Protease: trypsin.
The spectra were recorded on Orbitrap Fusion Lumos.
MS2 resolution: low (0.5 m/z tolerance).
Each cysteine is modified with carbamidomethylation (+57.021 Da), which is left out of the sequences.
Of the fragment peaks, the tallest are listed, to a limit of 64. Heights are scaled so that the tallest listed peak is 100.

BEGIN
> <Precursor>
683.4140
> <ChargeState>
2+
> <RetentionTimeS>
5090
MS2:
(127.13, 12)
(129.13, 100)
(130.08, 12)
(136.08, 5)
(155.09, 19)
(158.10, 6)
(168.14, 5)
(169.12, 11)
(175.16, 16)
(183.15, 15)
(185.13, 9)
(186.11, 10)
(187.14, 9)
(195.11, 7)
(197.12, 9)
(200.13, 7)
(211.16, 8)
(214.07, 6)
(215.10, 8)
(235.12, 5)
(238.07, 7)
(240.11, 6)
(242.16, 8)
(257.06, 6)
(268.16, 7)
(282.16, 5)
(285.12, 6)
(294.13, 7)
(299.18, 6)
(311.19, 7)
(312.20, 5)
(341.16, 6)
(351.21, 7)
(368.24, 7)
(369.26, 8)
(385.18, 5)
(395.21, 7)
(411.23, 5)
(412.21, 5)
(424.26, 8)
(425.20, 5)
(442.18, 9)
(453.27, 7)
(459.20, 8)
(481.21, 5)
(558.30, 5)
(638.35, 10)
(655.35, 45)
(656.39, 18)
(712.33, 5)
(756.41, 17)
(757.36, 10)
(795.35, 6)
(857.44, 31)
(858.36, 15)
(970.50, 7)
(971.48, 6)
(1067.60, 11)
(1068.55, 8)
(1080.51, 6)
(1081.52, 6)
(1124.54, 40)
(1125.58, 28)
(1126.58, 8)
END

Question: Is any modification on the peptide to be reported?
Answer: No modification to report.

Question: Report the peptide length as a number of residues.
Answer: Number of residues: 14.

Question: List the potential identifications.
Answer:
- IKGPLTTPVGGGIR - 98%

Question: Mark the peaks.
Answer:
- y1-NH3, 158.10
- y1, 175.16
- a2, 214.07
- b2, 242.16
- b3-NH3, 282.16
- b3, 299.18
- a4, 368.24
- y4-NH3, 385.18
- y5-NH3, 442.18
- y5, 459.20
- y6, 558.30
- y7-NH3, 638.35
- y7, 655.35
- y7 M+1, 656.39
- y8, 756.41
- y8 M+1, 757.36
- y9, 857.44
- y9 M+1, 858.36
- y10, 970.50
- y11, 1067.60
- y11 M+1, 1068.55
- y12, 1124.54
- y12 M+1, 1125.58

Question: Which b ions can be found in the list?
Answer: b2 and b3.

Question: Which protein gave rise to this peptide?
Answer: Isocitrate dehydrogenase [NADP] (icd, P08200), residues 99 to 112.

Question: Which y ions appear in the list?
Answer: y1, y5, y6, y7, y8, y9, y10, y11 and y12.

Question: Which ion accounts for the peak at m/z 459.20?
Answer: The peak at m/z 459.20 is y5: the last 5 residues (GGGIR), charge 1+.